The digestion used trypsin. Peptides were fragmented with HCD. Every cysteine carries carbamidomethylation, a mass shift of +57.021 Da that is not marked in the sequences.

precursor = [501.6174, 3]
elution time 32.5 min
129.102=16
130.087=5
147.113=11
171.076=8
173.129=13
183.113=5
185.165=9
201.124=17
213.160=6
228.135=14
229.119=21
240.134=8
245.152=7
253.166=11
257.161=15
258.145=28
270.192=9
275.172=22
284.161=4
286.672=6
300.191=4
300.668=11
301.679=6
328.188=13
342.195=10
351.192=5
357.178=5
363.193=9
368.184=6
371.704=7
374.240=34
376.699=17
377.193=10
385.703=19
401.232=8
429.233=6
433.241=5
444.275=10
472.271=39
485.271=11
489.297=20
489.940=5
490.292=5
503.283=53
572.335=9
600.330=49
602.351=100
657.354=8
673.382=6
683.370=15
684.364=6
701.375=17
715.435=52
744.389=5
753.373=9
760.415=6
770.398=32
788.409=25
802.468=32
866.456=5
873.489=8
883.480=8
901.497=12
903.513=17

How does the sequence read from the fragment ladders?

With m/z 501.6174 and charge 3+, the precursor has a neutral mass of 1501.830 Da.

y ladder, read from the C-terminal end, beginning with water plus a proton (19.018):
y1 147.113: +128.095 = K
y2 275.172: +128.059 = Q
y3 374.240: +99.068 = V
y4 503.283: +129.043 = E
y5 602.351: +99.068 = V
y6 715.435: +113.084 = L/I
y7 802.468: +87.033 = S
y8 903.513: +101.045 = T
Taking the last y ion from MH+ leaves 599.32 = an unassigned stretch

b ladder, starting at 1.007 for a proton, read from the N-terminus:
b2 270.192: +269.185 = a gap, perhaps L/I + R
b3 401.232: +131.040 = M
b4 472.271: +71.039 = A
b5 600.330: +128.059 = Q
b6 701.375: +101.045 = T
b7 788.409: +87.034 = S
b8 901.497: +113.088 = L/I

Result: [269.185 Da]MAQTSLVEVQK, incomplete where a mass is shown. I and L are not distinguished.

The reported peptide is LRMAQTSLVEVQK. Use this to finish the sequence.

LR accounts for the 269.185 gap (calc. 269.185).
Total: 1501.829 Da calculated, 1501.830 Da from the precursor.

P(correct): 99%
Assigned peaks: 147.113: y1 +K, 275.172: y2 +Q, 374.240: y3 +V, 503.283: y4 +E, 602.351: y5 +V, 301.679: y5++, 715.435: y6 +L, 802.468: y7 +S, 903.513: y8 +T, 270.192: b2 +LR, 401.232: b3 +M, 472.271: b4 +A, 600.330: b5 +Q, 300.668: b5++, 701.375: b6 +T, 351.192: b6++, 788.409: b7 +S, 901.497: b8 +L, 129.102: y1-H2O, 130.087: y1-NH3, 257.161: y2-H2O, 258.145: y2-NH3, 485.271: y4-H2O, 253.166: b2-NH3, 683.370: b6-H2O, 770.398: b7-H2O, 385.703: b7-H2O++, 883.480: b8-H2O, 444.275: a4, 572.335: a5, 673.382: a6, 760.415: a7, 173.129: internal SL-CO, 183.113: internal SL-H2O, 185.165: internal LV-CO, 201.124: internal SL, 213.160: internal LV, 228.135: internal VQ, 229.119: internal VE, 300.191: internal SLV, 328.188: internal VEV, 357.178: internal EVQ, 429.233: internal SLVE